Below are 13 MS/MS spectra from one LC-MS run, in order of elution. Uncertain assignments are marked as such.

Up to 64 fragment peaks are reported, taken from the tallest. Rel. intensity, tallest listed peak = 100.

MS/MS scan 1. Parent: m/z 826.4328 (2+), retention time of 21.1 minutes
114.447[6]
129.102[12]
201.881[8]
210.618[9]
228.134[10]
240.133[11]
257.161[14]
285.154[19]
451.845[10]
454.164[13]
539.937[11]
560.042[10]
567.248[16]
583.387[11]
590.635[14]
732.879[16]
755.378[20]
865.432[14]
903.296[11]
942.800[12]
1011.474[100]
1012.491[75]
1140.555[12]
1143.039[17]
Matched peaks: 1011.474 y10; 228.134 b2 +VQ; 285.154 b3 +G; 257.161 a3
Best candidate: VQGVQKPPAGQPSDSR at M+1
Conf.: low, 45%
Alternatives: none of these [low, 55%]

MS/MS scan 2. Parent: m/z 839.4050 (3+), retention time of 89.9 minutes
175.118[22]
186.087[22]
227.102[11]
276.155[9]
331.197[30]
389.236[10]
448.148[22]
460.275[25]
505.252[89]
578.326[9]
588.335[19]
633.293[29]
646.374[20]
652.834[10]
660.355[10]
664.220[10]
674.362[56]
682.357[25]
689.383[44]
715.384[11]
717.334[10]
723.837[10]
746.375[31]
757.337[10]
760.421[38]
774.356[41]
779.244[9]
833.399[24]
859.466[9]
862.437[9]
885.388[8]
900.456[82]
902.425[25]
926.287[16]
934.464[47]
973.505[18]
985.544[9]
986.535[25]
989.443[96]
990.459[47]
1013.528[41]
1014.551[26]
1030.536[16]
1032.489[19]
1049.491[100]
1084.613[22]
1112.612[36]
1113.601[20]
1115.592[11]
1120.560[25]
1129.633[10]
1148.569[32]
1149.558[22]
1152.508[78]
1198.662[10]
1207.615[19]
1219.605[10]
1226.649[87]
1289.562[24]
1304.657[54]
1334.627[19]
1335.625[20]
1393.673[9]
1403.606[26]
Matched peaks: 175.118 y1 +R; 505.252 y4 +GLC(cam); 717.334 y6 +PD; 774.356 y7 +G; 989.443 y9 +SQ; 1152.508 y10 +Y; 1289.562 y11 +H; 1403.606 y12 +N; 674.362 b6; 900.456 b8 +PE; 1112.612 b10 +LV; 1226.649 b11 +N; 682.357 b12++ +H; 885.388 y8-NH3; 862.437 b15-H2O++; 1084.613 a10; 1198.662 a11; 833.399 precursor-NH3+++; 186.087 internal-QG; 227.102 internal-PE
Best candidate: RVMSSLPELVNHYSQGPDGLC(cam)R at M+1
Conf.: high, 99%
Elemental formula: C106H171N33O34S2 | Cleavages seen: 10 of 21 | Species: Mytilus edulis

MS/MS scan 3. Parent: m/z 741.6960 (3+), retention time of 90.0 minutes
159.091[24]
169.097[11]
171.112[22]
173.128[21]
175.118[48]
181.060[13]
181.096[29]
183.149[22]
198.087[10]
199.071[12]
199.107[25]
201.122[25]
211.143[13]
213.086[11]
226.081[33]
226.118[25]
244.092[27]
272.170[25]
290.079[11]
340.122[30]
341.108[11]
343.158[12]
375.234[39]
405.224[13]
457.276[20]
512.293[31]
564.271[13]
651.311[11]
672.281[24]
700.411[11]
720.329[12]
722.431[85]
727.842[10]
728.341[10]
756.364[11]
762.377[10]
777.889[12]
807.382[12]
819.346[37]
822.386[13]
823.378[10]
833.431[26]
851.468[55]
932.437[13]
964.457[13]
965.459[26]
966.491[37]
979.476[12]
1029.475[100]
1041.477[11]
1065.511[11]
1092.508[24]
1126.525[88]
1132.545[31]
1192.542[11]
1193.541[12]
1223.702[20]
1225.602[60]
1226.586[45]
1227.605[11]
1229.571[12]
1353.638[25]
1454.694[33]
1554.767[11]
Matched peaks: 175.118 y1 +R; 375.234 y3 +SI; 512.293 y4 +H; 722.431 y6 +PL; 851.468 y7 +E; 966.491 y8 +D; 1126.525 y9 +C(cam); 1225.602 y10 +V; 1353.638 y11 +Q; 756.364 b7; 226.081 b2-NH3; 340.122 b3-H2O; 341.108 b3-NH3; 651.311 b6-H2O; 979.476 b9-H2O
Best candidate: QNDPTLSLQVC(cam)DEPLHSIR at M+1
Conf.: low, 55%
Alternatives: QNDPTLSLQ(deam)VC(cam)DEPLHSIR [very low, 30%]; Q(deam)NDPTLSLQVC(cam)DEPLHSIR [very low, 5%]; QN(deam)DPTLSLQVC(cam)DEPLHSIR [very low, 5%]
The extra dalton could be deamidation or an isotope peak.
Species: Mytilus edulis

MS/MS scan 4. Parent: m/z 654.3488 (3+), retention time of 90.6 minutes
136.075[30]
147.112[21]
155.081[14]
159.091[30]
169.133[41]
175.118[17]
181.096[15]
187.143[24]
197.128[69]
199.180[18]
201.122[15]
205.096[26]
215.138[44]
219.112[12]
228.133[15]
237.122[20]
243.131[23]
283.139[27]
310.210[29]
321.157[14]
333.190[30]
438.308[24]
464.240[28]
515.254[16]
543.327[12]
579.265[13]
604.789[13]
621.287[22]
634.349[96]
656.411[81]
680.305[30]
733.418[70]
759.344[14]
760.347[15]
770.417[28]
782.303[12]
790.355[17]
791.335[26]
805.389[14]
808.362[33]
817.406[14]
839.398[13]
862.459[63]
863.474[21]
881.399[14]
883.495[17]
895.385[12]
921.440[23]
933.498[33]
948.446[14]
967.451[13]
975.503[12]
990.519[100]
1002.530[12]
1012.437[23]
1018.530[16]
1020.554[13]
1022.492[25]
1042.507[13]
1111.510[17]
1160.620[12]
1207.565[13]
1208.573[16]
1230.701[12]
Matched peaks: 147.112 y1 +K; 333.190 y2 +W; 680.305 y5 +TDM; 808.362 y6 +Q; 921.440 y7 +L; 1022.492 y8 +T; 1207.565 y10 +GQ; 219.112 b2 +FA; 543.327 b5 +KPV; 656.411 b6 +L; 790.355 y6-H2O; 791.335 y6-NH3; 862.459 y15-H2O++; 283.139 internal-PGQ; 310.210 internal-PVL; 438.308 internal-KPVL; 159.091 Imm-W; 1208.573 y10 isotope
Best candidate: FAKPVLPGQTLQTDMWK at M+1
Conf.: high, 98%
Elemental formula: C91H142N22O24S | Cleavages seen: 10 of 16 | Species: Mytilus edulis

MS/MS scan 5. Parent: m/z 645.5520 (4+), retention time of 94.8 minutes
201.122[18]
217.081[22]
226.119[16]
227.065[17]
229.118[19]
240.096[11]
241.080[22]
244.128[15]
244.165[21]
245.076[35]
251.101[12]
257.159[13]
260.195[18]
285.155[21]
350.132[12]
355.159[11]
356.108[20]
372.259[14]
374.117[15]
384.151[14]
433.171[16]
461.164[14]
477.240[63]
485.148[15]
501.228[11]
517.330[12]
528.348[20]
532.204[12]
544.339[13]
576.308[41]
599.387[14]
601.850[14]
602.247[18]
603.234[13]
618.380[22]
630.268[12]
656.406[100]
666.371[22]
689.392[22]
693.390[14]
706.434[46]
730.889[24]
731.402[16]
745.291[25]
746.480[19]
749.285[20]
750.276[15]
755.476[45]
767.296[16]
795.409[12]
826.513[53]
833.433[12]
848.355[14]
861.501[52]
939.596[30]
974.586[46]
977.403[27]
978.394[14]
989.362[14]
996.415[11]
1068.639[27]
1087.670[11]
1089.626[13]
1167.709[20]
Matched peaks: 260.195 y2 +LK; 517.330 y5 +GTV; 618.380 y6 +T; 746.480 y7 +K; 861.501 y8 +D; 974.586 y9 +I; 1087.670 y10 +I; 544.339 y10++; 601.850 y11++ +D; 666.371 y12++ +E; 730.889 y13++ +E; 795.409 y14++ +E; 244.128 b2 +DK; 501.228 b4 +EQ; 630.268 b5 +E; 745.291 b6 +D; 989.362 b8 +ED; 226.119 b2-H2O; 355.159 b3-H2O; 356.108 internal-EDE-H2O; 374.117 internal-EDE
Best candidate: DKEQEDEDEEEDIIDKTGTVLK at M+1
Conf.: high, 99%
Elemental formula: C106H172N26O48 | Cleavages seen: 15 of 21 | Species: Mytilus edulis

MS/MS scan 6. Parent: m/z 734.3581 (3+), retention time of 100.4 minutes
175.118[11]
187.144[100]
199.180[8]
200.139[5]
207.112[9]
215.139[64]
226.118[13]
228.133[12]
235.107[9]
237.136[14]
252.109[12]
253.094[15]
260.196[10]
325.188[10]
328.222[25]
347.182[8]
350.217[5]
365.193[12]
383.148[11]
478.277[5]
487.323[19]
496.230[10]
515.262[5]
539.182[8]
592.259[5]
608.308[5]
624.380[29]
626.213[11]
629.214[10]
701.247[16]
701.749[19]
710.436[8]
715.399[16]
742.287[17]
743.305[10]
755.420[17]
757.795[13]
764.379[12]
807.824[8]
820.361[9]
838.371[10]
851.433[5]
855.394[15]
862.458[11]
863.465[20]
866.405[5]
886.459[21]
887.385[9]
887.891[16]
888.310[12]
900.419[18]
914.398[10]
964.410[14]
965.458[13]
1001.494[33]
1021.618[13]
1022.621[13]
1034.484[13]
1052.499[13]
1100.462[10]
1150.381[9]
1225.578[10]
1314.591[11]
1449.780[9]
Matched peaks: 260.196 y2 +IK; 187.144 y3++ +L; 487.323 y4 +N; 624.380 y5 +H; 755.420 y6 +M; 886.459 y7 +M; 1001.494 y8 +D; 887.385 y15++; 215.139 b2 +TI; 328.222 b3 +I; 965.458 b9; 1052.499 b10 +S; 1314.591 b12 +FD; 914.398 b16++; 1034.484 b10-H2O; 200.139 internal-NL-CO; 207.112 internal-SF-CO; 228.133 internal-NL; 235.107 internal-SF; 237.136 internal-VH; 252.109 internal-HN; 253.094 internal-HD; 350.217 internal-IVH; 365.193 internal-HNL; 383.148 internal-MHN; 478.277 internal-HNLI; 496.230 internal-MHNL; 887.891 y15++ isotope
Best candidate: TIIVHDDGNSFDMMHNLIK at M+1
Conf.: high, 99%
Elemental formula: C95H150N26O30S2 | Cleavages seen: 12 of 18 | Species: Mytilus edulis

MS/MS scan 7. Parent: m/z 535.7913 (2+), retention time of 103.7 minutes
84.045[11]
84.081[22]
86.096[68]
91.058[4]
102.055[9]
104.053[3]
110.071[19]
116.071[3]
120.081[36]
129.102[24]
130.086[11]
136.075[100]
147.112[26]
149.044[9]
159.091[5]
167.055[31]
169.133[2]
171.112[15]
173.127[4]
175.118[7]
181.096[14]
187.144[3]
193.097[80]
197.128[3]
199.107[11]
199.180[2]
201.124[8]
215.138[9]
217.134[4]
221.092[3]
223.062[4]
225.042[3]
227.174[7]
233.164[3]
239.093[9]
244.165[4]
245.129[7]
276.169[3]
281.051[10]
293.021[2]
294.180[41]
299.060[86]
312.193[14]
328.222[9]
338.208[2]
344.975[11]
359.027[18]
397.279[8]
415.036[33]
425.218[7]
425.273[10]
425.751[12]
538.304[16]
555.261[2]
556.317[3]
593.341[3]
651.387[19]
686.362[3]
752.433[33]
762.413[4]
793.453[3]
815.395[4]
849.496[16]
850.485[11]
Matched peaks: 147.112 y1 +K; 294.180 y2 +F; 425.218 y3 +M; 538.304 y4 +L; 651.387 y5 +L; 752.433 y6 +T; 221.092 b2 +GY; 129.102 y1-H2O; 130.086 y1-NH3; 276.169 y2-H2O; 193.097 a2; 171.112 internal-PT-CO; 181.096 internal-PT-H2O; 187.144 internal-TL-CO; 197.128 internal-TL-H2O; 199.107 internal-PT; 199.180 internal-LL-CO; 215.138 internal-TL; 217.134 internal-LM-CO; 227.174 internal-LL; 245.129 internal-LM; 312.193 internal-PTL; 328.222 internal-TLL; 425.273 internal-PTLL; 556.317 internal-PTLLM; 84.081 Imm-K-NH3; 86.096 Imm-L/I; 104.053 Imm-M; 120.081 Imm-F; 136.075 Imm-Y
Best candidate: GYPTLLMFK at M+1
Conf.: high, 99%
Elemental formula: C52H80N10O12S | Cleavages seen: 7 of 8

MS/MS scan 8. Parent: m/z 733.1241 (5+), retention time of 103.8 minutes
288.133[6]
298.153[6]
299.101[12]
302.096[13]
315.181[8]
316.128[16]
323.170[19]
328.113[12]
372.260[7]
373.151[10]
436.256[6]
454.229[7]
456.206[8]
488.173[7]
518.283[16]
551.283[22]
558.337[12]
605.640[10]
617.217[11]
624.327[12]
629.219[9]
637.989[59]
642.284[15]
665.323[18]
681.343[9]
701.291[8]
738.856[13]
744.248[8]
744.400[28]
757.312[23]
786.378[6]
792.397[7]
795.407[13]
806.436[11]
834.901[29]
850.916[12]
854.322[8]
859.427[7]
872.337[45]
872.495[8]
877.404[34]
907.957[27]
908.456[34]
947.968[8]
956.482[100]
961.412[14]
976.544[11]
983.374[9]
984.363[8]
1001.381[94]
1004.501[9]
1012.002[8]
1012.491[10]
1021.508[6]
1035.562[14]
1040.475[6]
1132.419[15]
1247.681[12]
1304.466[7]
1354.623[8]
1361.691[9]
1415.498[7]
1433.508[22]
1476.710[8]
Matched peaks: 372.260 y3 +KPK; 558.337 y4 +W; 744.400 y6 +GE; 872.495 y7 +K; 1035.562 y8 +Y; 518.283 y8++; 624.327 y10++ +PD; 1361.691 y11 +N; 681.343 y11++; 1476.710 y12 +D; 738.856 y12++; 795.407 y13++ +I; 859.427 y14++ +Q; 907.957 y15++ +P; 605.640 y15+++; 956.482 y16++ +P; 637.989 y16+++; 456.206 b4; 642.284 b5 +W; 757.312 b6 +D; 872.337 b7 +D; 1001.381 b8 +E; 1132.419 b9 +M; 1304.466 b11 +DG; 1433.508 b12 +E; 850.916 y14-NH3++; 947.968 y16-NH3++; 1012.002 y17-H2O++; 1012.491 y17-NH3++; 323.170 b3-H2O; 854.322 b7-H2O; 983.374 b8-H2O; 984.363 b8-NH3; 1415.498 b12-H2O; 288.133 internal-EW-CO; 302.096 internal-DGE; 315.181 internal-WK; 316.128 internal-EW; 328.113 internal-PDD; 373.151 internal-GEW; 436.256 internal-PPQI; 454.229 internal-PQID; 488.173 internal-DGEW; 551.283 internal-PPQID; 629.219 internal-PDDWD; 665.323 internal-PPQIDN; 744.248 internal-PDDWDD; 908.456 y15++ isotope
Best candidate: KPDDWDDEMDGEWEPPQIDNPDYKGEWKPK at M+2
Conf.: high, 99%
Elemental formula: C163H227N39O56S | Cleavages seen: 20 of 29 | Species: Mytilus edulis

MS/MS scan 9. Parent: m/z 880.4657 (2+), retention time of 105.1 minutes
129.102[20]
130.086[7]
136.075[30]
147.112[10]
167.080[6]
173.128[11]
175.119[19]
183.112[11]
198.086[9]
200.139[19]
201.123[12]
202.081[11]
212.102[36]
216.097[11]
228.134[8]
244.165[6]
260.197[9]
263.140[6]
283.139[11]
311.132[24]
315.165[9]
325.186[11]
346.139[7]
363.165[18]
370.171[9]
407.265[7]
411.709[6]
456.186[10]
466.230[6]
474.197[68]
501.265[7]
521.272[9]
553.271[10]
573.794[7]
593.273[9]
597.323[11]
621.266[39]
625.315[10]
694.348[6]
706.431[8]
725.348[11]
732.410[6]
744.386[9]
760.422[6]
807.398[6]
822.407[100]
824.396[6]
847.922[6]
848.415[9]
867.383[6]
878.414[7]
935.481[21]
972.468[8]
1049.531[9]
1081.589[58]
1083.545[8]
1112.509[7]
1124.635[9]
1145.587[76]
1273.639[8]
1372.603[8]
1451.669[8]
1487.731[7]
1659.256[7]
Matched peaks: 147.112 y1 +K; 260.197 y2 +I; 521.272 y4 +NM(ox); 878.414 y7 +EEV; 1145.587 y10 +PGI; 201.123 b2 +LS; 501.265 b5 +VSN; 129.102 y1-H2O; 130.086 y1-NH3; 1081.589 y10-CH4SO; 183.112 b2-H2O; 597.323 b6-NH3; 173.128 a2
Best candidate: LSVSNIPGIEEVNM(ox)IK at M+1
Conf.: fairly high, 85%
Alternatives: none of these [very low, 15%]
Elemental formula: C76H131N19O26S | Cleavages seen: 7 of 15 | Species: Mytilus edulis

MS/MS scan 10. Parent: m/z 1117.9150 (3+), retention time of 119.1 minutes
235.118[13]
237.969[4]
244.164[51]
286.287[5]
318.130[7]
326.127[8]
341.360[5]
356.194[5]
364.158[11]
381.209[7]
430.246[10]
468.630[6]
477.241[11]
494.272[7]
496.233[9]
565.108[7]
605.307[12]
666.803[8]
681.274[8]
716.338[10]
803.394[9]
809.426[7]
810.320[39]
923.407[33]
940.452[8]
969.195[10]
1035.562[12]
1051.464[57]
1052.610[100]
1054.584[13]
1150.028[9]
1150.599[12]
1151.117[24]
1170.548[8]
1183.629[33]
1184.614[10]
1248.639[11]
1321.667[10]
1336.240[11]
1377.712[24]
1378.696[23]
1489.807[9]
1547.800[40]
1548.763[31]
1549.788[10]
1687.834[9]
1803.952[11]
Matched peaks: 244.164 y2 +PK; 430.246 y3 +W; 1183.629 y10; 1377.712 y12 +GH; 1547.800 y14 +GI; 318.130 b3 +STE; 681.274 b6 +EPH; 810.320 b7 +E; 923.407 b8 +L; 1051.464 b9 +Q; 1548.763 b14; 803.394 b15++ +G; 1035.562 y9-NH3; 666.803 b12-H2O++; 716.338 b13-H2O++; 1687.834 b16-NH3; 235.118 internal-PH; 326.127 internal-GHM; 356.194 internal-IQN; 364.158 internal-EPH; 605.307 internal-PHELQ
Best candidate: STEEPHELQPTTVVGVVGIGHMPGIIQNWPK at M+1
Conf.: low, 50%
Alternatives: STEEPHELQPTTVVGVVGIGHMPGIIQN(deam)WPK [very low, 30%]; STEEPHELQPTTVVGVVGIGHMPGIIQ(deam)NWPK [very low, 10%]
The extra dalton could be deamidation or an isotope peak.
Species: Mytilus edulis

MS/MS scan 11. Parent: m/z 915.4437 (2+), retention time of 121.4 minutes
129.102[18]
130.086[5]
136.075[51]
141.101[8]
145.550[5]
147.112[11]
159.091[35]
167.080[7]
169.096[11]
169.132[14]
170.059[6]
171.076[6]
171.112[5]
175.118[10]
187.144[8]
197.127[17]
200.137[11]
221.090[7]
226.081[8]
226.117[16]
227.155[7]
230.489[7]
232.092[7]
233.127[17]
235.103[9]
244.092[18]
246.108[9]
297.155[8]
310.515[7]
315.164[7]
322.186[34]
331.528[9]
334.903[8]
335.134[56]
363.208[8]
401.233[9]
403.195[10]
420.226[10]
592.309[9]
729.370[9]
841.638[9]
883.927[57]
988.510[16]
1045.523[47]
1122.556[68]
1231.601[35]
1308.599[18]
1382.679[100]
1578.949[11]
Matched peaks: 147.112 y1 +K; 592.309 y5; 988.510 y9; 1045.523 y10 +G; 1231.601 y11 +W; 244.092 b2 +EN; 129.102 y1-H2O; 130.086 y1-NH3; 200.137 y2-H2O; 226.081 b2-H2O; 159.091 Imm-W
Best candidate: ENPAWWGGEPIWSTAK at M+1
Conf.: fairly high, 90%
Elemental formula: C86H117N21O24 | Cleavages seen: 6 of 15 | Species: Mytilus edulis

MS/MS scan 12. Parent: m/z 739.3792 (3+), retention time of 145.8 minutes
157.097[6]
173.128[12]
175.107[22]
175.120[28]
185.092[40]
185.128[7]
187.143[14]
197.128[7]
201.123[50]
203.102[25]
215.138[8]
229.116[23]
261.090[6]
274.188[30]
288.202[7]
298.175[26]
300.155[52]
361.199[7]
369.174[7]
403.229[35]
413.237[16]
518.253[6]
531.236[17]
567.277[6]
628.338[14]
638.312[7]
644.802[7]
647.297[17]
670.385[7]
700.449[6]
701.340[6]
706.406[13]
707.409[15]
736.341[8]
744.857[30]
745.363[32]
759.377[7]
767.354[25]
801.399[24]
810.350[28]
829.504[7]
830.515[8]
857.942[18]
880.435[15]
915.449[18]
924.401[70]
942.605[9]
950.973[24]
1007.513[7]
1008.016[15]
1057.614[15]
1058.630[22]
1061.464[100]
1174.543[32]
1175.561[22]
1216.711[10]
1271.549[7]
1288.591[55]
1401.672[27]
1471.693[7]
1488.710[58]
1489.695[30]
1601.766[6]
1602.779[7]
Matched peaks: no ion series assigned
Best candidate: no reliable match

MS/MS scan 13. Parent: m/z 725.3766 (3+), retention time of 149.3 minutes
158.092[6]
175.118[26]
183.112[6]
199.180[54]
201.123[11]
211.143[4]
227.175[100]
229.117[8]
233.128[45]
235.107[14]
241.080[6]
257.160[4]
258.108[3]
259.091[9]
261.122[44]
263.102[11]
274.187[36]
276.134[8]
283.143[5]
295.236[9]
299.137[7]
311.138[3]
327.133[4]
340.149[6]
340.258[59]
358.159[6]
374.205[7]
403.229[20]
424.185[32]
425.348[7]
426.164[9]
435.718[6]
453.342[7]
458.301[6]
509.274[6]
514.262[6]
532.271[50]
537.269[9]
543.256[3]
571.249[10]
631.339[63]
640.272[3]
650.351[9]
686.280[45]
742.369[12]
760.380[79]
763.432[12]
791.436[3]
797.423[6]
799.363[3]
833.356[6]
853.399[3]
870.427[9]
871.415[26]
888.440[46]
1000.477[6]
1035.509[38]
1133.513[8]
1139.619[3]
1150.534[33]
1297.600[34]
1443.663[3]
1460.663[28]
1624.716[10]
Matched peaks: 175.118 y1 +R; 274.187 y2 +V; 403.229 y3 +E; 532.271 y4 +E; 631.339 y5 +V; 760.380 y6 +E; 888.440 y7 +Q; 1035.509 y8 +F; 1150.534 y9 +D; 1297.600 y10 +F; 1460.663 y11 +Y; 227.175 b2 +IL; 340.258 b3 +L; 453.342 b4 +L; 158.092 y1-NH3; 257.160 y2-NH3; 514.262 y4-H2O; 742.369 y6-H2O; 870.427 y7-H2O; 871.415 y7-NH3; 435.718 y7-H2O++; 1133.513 y9-NH3; 199.180 a2; 425.348 a4; 201.123 internal-EV-CO; 211.143 internal-LP; 229.117 internal-EV; 233.128 internal-PY-CO; 235.107 internal-FD-CO; 241.080 internal-EE-H2O; 258.108 internal-QE; 259.091 internal-EE; 261.122 internal-PY; 263.102 internal-FD; 276.134 internal-FQ; 283.143 internal-YF-CO; 299.137 internal-YY-CO; 311.138 internal-YF; 327.133 internal-YY; 340.149 internal-EVE-H2O; 358.159 internal-EVE; 374.205 internal-LPY; 424.185 internal-PYY; 426.164 internal-YFD; 537.269 internal-LPYY; 686.280 internal-PYYFD
Best candidate: ILLLPYYFDFQEVEEVR at M+1
Conf.: high, 99%
Elemental formula: C105H153N21O29 | Cleavages seen: 14 of 16 | Species: Mytilus edulis

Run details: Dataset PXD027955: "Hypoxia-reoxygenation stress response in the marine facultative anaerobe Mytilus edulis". The specimen is from Mytilus edulis. Conditions of this sample: material: digestive gland mitochondria; extract: phosphoprotein enrichment; treatment: hypoxia-reoxygenation (10 min anoxia, 15 min reoxygenation). Enzymatic digestion was performed using trypsin. Note that the instrument was Q Exactive.